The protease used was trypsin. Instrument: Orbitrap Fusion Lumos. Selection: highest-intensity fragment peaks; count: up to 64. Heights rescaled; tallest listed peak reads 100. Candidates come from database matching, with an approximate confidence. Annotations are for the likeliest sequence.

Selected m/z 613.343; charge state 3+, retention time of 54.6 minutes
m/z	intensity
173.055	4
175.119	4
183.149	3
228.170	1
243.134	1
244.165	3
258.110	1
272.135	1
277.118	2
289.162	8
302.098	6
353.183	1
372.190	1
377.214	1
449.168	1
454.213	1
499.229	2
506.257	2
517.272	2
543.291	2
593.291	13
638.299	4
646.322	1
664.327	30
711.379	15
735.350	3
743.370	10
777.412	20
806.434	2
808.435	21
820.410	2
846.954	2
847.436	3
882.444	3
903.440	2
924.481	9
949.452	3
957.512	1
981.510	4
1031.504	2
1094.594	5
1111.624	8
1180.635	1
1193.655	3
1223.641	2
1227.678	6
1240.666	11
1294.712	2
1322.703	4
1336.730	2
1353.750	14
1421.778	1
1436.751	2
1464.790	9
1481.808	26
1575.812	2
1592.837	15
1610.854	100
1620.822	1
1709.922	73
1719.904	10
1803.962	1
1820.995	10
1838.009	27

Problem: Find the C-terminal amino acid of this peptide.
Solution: Arginine [R].

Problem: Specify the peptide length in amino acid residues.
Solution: Residue count: 15.

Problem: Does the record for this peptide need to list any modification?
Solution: None.

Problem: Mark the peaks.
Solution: 175.119 -> y1; 228.170 -> b2; 243.134 -> internal LE; 258.110 -> internal EQ; 272.135 -> y2-NH3; 289.162 -> y2; 372.190 -> y6^2; 517.272 -> y4; 646.322 -> y5; 743.370 -> y6; 846.954 -> y14-NH3^2; 882.444 -> y7-NH3; 981.510 -> y8-NH3; 1094.594 -> y9-NH3; 1111.624 -> y9; 1223.641 -> y10-NH3; 1240.666 -> y10; 1336.730 -> y11-NH3; 1353.750 -> y11; 1464.790 -> y12-NH3; 1481.808 -> y12; 1592.837 -> y13-H2O; 1610.854 -> y13; 1709.922 -> y14; 1838.009 -> precursor

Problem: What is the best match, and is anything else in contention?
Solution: KVEQLEIVRPEVENR (99%)
Likely also present: GDEFLASETTR [z=2] - 173.055 -> b2; 302.098 -> b3; 377.214 -> y3; 449.168 -> b4; 506.257 -> y4; 593.291 -> y5; 664.327 -> y6; 777.412 -> y7; 924.481 -> y8